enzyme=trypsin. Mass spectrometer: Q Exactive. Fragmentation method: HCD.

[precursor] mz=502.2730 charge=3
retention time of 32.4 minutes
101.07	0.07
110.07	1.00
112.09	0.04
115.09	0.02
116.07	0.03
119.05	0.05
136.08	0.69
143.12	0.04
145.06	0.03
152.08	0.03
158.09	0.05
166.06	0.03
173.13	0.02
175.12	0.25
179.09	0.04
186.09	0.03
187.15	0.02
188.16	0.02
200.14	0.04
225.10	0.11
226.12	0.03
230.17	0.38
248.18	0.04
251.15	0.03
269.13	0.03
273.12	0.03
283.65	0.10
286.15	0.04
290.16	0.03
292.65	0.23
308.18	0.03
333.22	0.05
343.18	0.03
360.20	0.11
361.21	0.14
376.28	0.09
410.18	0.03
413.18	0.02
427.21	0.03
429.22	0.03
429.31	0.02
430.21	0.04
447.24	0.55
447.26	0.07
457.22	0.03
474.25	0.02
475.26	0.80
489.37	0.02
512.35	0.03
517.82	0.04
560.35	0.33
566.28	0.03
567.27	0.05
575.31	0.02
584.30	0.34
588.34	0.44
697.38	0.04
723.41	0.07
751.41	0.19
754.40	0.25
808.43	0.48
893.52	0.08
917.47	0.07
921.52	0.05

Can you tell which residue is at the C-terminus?
Arginine, i.e. R.

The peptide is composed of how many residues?
It has 11 residues.

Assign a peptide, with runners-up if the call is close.
(+229.16)-MNLYGIHSGQR (prob. 99%)

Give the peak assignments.
mz,ion
101.07,immonium Q
110.07,immonium H
112.09,immonium R-NH3
136.08,immonium Y
145.06,int SG
158.09,y1-NH3
175.12,y1
186.09,int GQ
225.10,int HS
230.17,tag ion
251.15,int IH
273.12,int SGQ
283.65,y5-H2O 2+
286.15,y2-NH3
292.65,y5 2+
308.18,int GIH
333.22,a1
343.18,y3-NH3
360.20,y3
361.21,b1
410.18,int HSGQ
429.22,y4-H2O
430.21,y4-NH3
447.24,y4
447.26,a2
475.26,b2
560.35,a3
566.28,y5-H2O
567.27,y5-NH3
584.30,y5
588.34,b3
697.38,y6
723.41,a4
751.41,b4
754.40,y7
808.43,b5
893.52,a6
917.47,y8
921.52,b6